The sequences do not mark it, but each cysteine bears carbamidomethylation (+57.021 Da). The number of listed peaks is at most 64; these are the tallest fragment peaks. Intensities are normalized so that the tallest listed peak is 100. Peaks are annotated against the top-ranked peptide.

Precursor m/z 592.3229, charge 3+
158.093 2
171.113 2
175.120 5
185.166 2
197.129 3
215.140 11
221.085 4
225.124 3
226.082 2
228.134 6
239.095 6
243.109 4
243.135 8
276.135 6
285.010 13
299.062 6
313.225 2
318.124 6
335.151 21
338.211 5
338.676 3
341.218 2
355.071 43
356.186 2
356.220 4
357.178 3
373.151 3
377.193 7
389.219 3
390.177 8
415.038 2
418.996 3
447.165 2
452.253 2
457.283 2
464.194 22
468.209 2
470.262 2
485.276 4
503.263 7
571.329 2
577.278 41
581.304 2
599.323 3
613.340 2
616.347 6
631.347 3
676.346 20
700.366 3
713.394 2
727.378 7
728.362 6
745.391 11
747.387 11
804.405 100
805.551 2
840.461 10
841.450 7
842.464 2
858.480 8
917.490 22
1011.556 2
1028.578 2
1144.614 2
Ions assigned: 158.093 -> y1-NH3, 171.113 -> int(IG), 175.120 -> y1, 215.140 -> a2, 225.124 -> b2-H2O, 228.134 -> int(NL), 243.109 -> int(QN), 243.135 -> b2, 276.135 -> int(FQ), 318.124 -> y2-NH3, 335.151 -> y2, 338.211 -> b3-H2O, 338.676 -> y5 2+, 341.218 -> int(NLI), 356.220 -> b3, 389.219 -> int(LFQ), 390.177 -> int(FQN), 447.165 -> y3-NH3, 464.194 -> y3, 485.276 -> b4-H2O, 503.263 -> int(LFQN), 577.278 -> y4, 613.340 -> b5-H2O, 631.347 -> b5, 676.346 -> y5, 727.378 -> b6-H2O, 728.362 -> b6-NH3, 745.391 -> b6, 747.387 -> y6, 804.405 -> y7, 840.461 -> b7-H2O, 841.450 -> b7-NH3, 858.480 -> b7, 917.490 -> y8, 1011.556 -> b9-NH3, 1028.578 -> b9, 1144.614 -> y10
Hits: {"ELLFQNLIGAVLECR": 0.99}
Mass error: +1.2 ppm | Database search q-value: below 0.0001 | From protein: ELYS-like domain-containing protein (FUG_LOCUS562284, A0A2H3H9C9) | Position in protein: 210-224 | Protein's organism: Gibberella zeae | Precursor neutral mass: 1773.947 Da | Order not fixed by the main ion series: E1-L2, F4-Q5

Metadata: Taxonomy: Fusarium graminearum. Proteins were subjected to digestion with trypsin. For these measurements the instrument was Q Exactive.